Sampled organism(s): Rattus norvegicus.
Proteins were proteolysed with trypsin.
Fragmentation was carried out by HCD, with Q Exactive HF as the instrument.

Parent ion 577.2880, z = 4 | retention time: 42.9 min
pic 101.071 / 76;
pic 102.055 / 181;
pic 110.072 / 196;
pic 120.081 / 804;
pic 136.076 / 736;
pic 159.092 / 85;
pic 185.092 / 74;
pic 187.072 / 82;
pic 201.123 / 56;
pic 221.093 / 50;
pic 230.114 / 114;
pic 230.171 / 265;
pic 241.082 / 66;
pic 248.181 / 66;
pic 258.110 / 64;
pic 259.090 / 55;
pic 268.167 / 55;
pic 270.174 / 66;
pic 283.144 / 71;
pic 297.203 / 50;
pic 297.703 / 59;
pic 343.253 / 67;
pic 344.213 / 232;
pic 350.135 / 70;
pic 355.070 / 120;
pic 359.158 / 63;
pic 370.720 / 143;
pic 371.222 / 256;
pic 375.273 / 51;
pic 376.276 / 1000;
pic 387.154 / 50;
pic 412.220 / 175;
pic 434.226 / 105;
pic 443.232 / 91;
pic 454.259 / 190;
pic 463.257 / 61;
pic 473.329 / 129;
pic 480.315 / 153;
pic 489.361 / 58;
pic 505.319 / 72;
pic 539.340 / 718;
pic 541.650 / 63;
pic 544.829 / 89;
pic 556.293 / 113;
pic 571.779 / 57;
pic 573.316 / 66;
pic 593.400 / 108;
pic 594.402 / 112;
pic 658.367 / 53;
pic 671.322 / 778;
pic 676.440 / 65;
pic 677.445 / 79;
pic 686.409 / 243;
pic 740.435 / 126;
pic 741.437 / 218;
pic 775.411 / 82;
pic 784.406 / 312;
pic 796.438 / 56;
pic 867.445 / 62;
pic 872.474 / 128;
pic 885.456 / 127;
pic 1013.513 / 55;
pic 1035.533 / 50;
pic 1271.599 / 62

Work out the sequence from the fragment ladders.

The uncharged mass of the precursor at m/z 577.2880 (4+) is 2305.123 Da.

Start at 19.018 (water plus a proton) and follow the y series from the C-terminus:
y1 376.276: +357.258 = K(+229.16)
y2 539.340: +163.064 = Y
y3 686.409: +147.069 = F
y ion 872.474: +186.065 = a gap consistent with W, or A + D, or E + G
y ion 1035.533: +163.059 = Y
Final y -> MH+: 1270.60 = a stretch that the mass alone does not identify

In the b series, reading runs from the N-terminus and begins at a proton (1.007):
b1 344.213: +343.206 = N with the terminal +229.16
b3 556.293: +212.080 = a gap consistent with D + P
b4 671.322: +115.029 = D
b5 784.406: +113.084 = L/I
b6 885.456: +101.050 = T
b7 1013.513: +128.057 = Q
b9 1271.599: +258.086 = tentatively E + E

What the steps support is [TMT6plex]-N(212.080 Da)DLTQ(258.086 Da)Y(186.065 Da)FYK[TMT6plex]; they leave the rest open. Read L as L or I.

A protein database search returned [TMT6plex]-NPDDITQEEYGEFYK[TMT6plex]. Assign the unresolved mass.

PD weighs 212.080, for the gap of 212.080.
EE weighs 258.085, for the gap of 258.086.
GE weighs 186.064, for the gap of 186.065.
Peptide mass: 2305.116 Da (calculated).

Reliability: 99%
Peak labels: 101.071 = imm(Q), 102.055 = imm(E), 120.081 = imm(F), 136.076 = imm(Y), 187.072 = GE internal, 221.093 = YG internal, 230.114 = TQ internal, 230.171 = intact tag, 258.110 = QE internal, 270.174 = y2 2+, 344.213 = b1, 350.135 = EYG internal, 359.158 = TQE internal, 376.276 = y1, 387.154 = QEE internal, 539.340 = y2, 556.293 = b3, 671.322 = b4, 686.409 = y3, 784.406 = b5, 867.445 = b6-H2O, 872.474 = y5, 885.456 = b6, 1013.513 = b7, 1035.533 = y6, 1271.599 = b9